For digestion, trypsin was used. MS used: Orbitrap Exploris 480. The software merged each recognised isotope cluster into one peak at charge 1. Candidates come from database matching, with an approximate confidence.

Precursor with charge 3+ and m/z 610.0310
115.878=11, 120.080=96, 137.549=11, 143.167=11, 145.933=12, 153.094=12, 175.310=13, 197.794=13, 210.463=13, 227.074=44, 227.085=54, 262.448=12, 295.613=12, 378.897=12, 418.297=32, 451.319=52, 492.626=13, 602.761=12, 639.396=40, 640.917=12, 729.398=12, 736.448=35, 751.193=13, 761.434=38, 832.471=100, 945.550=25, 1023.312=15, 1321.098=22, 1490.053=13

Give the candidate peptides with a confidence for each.
1. [+304.2071]-LLDDALFPSTK[+304.2071] | 0.99

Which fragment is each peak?
451.319: y1+, 639.396: y3+, 736.448: y4+, 418.297: b1+, 761.434: b4+, 832.471: b5+, 945.550: b6+, 120.080: imm(F)